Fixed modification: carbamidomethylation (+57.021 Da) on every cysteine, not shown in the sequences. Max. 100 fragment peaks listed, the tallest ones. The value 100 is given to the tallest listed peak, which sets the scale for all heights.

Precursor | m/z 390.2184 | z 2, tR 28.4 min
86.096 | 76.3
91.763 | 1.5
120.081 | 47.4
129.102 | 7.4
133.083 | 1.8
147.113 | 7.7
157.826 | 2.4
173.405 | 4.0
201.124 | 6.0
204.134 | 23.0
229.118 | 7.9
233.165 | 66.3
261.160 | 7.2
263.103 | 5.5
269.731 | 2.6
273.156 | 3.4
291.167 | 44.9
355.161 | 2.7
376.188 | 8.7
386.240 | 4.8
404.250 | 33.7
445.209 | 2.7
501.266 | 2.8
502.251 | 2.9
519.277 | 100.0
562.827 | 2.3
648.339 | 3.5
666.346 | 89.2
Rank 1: LFDLSGK, 99%
Modified residues: none; Calculated mass: 778.4225 Da; Mass error: -0.3 ppm; Matched intensity: 96%; Backbone bonds with an ion: 6 of 6; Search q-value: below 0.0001; From protein: 3-oxoacyl-[acyl-carrier-protein] reductase FabG (fabG4, A0A0D8FQT8); Location: 7-13; Residues the ladder does not order: none
Ion assignments:
86.096,imm(L/I)
120.081,imm(F)
129.102,y1-H2O
147.113,y1
201.124,int. LS
204.134,y2
229.118,int. DL
233.165,a2
261.160,b2
263.103,int. FD
273.156,y3-H2O
291.167,y3
376.188,b3
386.240,y4-H2O
404.250,y4
501.266,y5-H2O
502.251,y5-NH3
519.277,y5
648.339,y6-H2O
666.346,y6

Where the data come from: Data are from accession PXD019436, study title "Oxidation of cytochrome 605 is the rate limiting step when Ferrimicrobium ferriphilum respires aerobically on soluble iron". Source species: Ferrimicrobium acidiphilum DSM 19497. Experimental condition: strain: DSM 19497; material: cells. The digest was prepared with trypsin. The fragmentation method was HCD, and the measurements were made on Orbitrap Fusion.